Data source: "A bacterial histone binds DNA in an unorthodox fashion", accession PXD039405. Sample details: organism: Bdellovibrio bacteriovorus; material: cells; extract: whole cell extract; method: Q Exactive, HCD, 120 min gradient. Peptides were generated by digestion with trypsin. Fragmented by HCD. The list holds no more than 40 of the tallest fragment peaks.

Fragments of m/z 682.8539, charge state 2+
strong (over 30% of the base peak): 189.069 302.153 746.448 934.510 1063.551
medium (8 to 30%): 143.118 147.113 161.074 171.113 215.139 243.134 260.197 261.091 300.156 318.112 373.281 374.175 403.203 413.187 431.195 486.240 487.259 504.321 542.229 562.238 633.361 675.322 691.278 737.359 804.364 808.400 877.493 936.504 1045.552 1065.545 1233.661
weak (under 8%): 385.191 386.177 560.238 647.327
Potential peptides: {"MGLEGMIEMIIK": "very high, 99%"}
Calculated mass: 1363.6914 Da; Share of listed intensity explained: 81%; Bonds covered: 11 of 11; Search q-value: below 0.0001; Organism: Bdellovibrio bacteriovorus; Precursor neutral mass: 1363.693 Da; Order not shown by the fragments: none
Labelled peaks: 143.118 int GL-CO | 147.113 y1 | 161.074 a2 | 171.113 int GL | 189.069 b2 | 215.139 int LE-CO | 243.134 int LE | 260.197 y2 | 261.091 int EM | 300.156 int GLE | 302.153 b3 | 318.112 int EGM | 373.281 y3 | 374.175 int MIE | 403.203 a4 | 413.187 b4-H2O | 431.195 b4 | 487.259 int IEMI | 504.321 y4 | 633.361 y5 | 746.448 y6 | 877.493 y7 | 934.510 y8 | 1045.552 y9-H2O | 1063.551 y9 | 1233.661 y11